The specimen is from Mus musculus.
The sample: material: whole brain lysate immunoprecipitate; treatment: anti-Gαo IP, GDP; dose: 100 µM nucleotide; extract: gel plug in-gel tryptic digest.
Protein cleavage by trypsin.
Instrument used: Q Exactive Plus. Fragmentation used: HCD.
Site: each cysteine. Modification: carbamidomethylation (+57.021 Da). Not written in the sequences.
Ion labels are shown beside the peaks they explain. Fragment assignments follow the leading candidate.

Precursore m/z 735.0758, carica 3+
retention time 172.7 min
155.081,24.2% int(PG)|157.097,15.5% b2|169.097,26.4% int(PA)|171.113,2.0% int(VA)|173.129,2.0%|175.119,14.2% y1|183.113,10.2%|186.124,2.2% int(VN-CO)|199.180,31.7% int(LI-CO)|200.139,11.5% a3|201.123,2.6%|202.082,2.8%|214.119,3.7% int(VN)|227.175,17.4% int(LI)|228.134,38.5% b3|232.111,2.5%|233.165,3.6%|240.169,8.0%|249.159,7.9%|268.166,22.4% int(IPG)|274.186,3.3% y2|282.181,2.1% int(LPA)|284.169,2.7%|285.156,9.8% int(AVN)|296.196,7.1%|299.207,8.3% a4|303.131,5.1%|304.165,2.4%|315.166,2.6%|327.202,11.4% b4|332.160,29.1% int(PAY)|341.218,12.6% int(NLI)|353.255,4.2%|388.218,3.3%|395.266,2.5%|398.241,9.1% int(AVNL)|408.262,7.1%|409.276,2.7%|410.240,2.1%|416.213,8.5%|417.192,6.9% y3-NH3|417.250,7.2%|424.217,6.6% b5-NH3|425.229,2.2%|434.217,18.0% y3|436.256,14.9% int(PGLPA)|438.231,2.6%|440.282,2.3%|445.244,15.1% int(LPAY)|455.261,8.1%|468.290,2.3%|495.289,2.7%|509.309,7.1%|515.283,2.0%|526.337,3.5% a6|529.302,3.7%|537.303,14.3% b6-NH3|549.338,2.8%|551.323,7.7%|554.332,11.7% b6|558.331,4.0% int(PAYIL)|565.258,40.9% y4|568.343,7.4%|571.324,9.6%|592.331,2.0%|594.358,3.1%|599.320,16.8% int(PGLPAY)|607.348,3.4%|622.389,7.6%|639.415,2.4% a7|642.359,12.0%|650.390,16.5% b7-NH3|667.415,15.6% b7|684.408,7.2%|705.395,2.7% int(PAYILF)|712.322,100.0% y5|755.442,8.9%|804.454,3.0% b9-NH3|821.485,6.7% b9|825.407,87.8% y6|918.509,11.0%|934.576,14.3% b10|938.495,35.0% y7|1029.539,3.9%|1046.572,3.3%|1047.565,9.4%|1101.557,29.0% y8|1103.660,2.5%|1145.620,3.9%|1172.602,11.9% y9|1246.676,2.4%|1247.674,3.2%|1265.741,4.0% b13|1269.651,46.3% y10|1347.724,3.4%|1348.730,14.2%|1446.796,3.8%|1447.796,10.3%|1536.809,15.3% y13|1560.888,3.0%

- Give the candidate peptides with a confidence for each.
  1. GVAVNLIPGLPAYILFMCVR [secure]

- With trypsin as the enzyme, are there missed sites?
  The peptide contains none.